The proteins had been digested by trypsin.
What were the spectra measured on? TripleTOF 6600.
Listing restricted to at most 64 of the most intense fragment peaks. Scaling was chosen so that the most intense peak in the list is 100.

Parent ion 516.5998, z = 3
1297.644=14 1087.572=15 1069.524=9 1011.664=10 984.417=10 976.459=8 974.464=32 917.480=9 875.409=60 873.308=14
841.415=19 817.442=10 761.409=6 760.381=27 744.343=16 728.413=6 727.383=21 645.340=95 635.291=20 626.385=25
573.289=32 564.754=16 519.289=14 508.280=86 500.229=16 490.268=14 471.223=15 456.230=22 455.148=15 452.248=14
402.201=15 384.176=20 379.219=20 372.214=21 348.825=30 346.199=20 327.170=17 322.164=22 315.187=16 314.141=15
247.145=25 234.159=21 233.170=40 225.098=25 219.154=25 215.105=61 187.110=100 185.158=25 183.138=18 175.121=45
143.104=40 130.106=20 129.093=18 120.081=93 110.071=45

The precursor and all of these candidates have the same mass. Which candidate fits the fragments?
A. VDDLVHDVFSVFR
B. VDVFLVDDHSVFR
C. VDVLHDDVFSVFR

VDVFLVDDHSVFR, candidate B. Matched b and y ions per candidate: 3 for A, 8 for B and 3 for C.

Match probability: 0.99
Peaks accounted for: {"187.110": "a_2", "645.340": "y_5", "120.081": "Imm-F", "508.280": "y_4", "215.105": "b_2", "875.409": "y_7", "110.071": "Imm-H", "175.121": "y_1", "974.464": "y_8", "760.381": "y_6", "247.145": "internal VF", "1087.572": "y_9", "490.268": "y_4-H2O", "1069.524": "y_9-H2O"}